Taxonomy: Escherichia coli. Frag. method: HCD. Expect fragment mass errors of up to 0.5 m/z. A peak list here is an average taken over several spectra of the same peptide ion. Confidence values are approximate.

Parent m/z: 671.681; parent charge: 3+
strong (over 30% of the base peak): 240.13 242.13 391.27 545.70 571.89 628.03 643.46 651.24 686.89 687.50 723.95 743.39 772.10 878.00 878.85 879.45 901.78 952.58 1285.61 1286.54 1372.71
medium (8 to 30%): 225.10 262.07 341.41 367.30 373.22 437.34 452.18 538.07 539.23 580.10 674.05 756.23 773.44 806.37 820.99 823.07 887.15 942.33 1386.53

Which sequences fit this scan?
IQQTGLSPVHDSVFIEDK
How sure: 0.99

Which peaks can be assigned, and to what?
952.58 (y8); 242.13 (b2); 772.10 (y14++); 651.24 (y5); 643.46 (y11++); 686.89 (y12++); 545.70 (y9++); 391.27 (y3); 1285.61 (y11); 743.39 (y13++); 1372.71 (y12); 262.07 (y2); 580.10 (b11-H2O++); 225.10 (b2-NH3); 373.22 (y3-H2O)

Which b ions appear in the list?
b2.

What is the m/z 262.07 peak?
Peak at m/z 262.07, assigned y2: the last 2 residues (DK), charge 1+.

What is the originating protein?
Lipoprotein 28 (nlpA, P04846), residues 207 to 224.

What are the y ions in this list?
y2, y3, y5, y8, y9, y11, y12, y13 and y14.